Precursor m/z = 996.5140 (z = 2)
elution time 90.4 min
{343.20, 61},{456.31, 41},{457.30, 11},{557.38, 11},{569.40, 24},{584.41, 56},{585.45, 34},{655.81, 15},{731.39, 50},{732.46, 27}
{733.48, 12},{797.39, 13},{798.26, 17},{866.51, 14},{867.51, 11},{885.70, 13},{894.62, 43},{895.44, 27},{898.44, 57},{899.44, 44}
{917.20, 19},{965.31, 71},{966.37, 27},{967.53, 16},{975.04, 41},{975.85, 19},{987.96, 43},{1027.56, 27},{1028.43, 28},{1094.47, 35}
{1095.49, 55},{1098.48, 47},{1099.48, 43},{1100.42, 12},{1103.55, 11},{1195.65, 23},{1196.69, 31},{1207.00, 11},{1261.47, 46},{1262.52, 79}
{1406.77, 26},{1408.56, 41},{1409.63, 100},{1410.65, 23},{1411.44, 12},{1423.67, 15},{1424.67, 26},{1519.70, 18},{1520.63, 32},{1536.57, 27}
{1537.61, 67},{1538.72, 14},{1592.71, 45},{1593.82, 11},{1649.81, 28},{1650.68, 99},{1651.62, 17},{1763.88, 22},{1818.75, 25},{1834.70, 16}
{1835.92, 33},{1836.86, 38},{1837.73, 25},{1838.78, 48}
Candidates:
* (+229.16)-LLQFYAETC(+125.05)PAPER	0.99
PTMs: a TMT 6/10/11-plex tag on the N-terminus and N-ethylmaleimide on C9; Precursor error: +5.5 ppm; From protein: Unconventional myosin-Ic (Myo1c, Q9WTI7); Location: 153-166; Protein's organism: Mus musculus; Precursor neutral mass: 1991.013 Da; Order taken from the database: A11-R14
Peak annotations:
| m/z | ion |
|---|---|
| 343.20 | b1 |
| 456.31 | b2 |
| 457.30 | b2 isotope |
| 569.40 | y5 |
| 584.41 | b3 |
| 731.39 | b4 |
| 732.46 | b4 isotope |
| 797.39 | y6 |
| 866.51 | a5 |
| 894.62 | b5 |
| 895.44 | b5 isotope |
| 898.44 | y7 |
| 1027.56 | y8 |
| 1094.47 | b7 |
| 1098.48 | y9 |
| 1195.65 | b8 |
| 1261.47 | y10 |
| 1408.56 | y11 |
| 1423.67 | b9 |
| 1519.70 | y12-NH3 |
| 1520.63 | b10 |
| 1536.57 | y12 |
| 1649.81 | y13 |

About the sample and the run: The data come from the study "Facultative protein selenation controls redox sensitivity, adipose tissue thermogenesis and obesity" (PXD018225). This one is from Mus musculus. The digesting enzyme was trypsin. Note that the data were acquired on LTQ Orbitrap Velos with CID fragmentation. Expect fragment mass errors of up to 0.5 m/z.